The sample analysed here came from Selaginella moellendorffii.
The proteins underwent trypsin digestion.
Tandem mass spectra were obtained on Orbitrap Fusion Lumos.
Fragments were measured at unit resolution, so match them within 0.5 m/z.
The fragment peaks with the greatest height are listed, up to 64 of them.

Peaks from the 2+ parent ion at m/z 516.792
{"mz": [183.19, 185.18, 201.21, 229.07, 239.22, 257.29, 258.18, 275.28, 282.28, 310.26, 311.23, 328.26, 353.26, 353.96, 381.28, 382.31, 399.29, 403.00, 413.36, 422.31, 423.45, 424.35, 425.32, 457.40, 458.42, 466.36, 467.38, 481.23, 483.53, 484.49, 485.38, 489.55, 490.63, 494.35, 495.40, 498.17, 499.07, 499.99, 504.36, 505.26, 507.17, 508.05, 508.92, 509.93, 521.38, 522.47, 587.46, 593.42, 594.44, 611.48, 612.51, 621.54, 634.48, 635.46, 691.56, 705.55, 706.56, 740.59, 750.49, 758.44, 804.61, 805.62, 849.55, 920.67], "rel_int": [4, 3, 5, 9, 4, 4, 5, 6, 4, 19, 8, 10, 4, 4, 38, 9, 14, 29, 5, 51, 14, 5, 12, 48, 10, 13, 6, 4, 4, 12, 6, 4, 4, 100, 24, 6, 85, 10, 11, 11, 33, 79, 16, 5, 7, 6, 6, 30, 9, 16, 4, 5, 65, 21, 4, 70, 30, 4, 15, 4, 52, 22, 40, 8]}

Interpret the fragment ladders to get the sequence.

The uncharged mass of the precursor at m/z 516.792 (2+) is 1031.569 Da.

In the y series, reading runs from the C-terminus and begins at water plus a proton (19.018):
y2 275.28: +256.26 = tentatively K/Q + K/Q
y3 422.31: +147.03 = tentatively F, or M(+15.99)
y4 521.38: +99.07 = V
y5 634.48: +113.10 = L/I
y6 705.55: +71.07 = A
y7 804.61: +99.06 = V
The whole peptide (MH+) lies 227.97 above the last y ion, matching possibly D + L/I, or E + V, or M + P, or N + N

Take a proton (1.007) as the start and read the b series from the N-terminus:
b2 229.07: +228.06 = possibly D + L/I, or E + V, or M + P, or N + N
b3 328.26: +99.19 = V
b4 399.29: +71.03 = A
b6 611.48: +212.19 = possibly D + P, or L/I + V
b7 758.44: +146.96 = tentatively F, or M(+15.99)
Taking water and the last b ion from MH+ leaves 256.13 = tentatively K/Q + K/Q

From these steps alone: <228.06>VALV<146.96><256.26>. L is written for L/I.

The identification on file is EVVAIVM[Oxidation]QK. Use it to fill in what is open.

228.06: EV, 228.111 by calculation
146.96: M[Oxidation], 147.035 by calculation
256.26: QK, 256.154 by calculation
Total: 1031.569 Da calculated, 1031.569 Da from the precursor.

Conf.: 99%
Matched peaks: 201.21: a2 | 229.07: b2 | 257.29: y2-18 | 258.18: y2-17 | 275.28: y2 | 310.26: b3-18 | 328.26: b3 | 353.26: y6^2 | 381.28: b4-18 | 382.31: b4-18 13C | 399.29: b4 | 403.00: y7^2 | 422.31: y3 | 423.45: y3 13C | 494.35: b5-18 | 495.40: b5-18 13C | 504.36: y4-17 | 508.05: precursor-18^2 | 521.38: y4 | 593.42: b6-18 | 594.44: b6-18 13C | 611.48: b6 | 612.51: b6 13C | 634.48: y5 | 635.46: y5 13C | 705.55: y6 | 706.56: y6 13C | 740.59: b7-18 | 758.44: b7 | 804.61: y7 | 805.62: y7 13C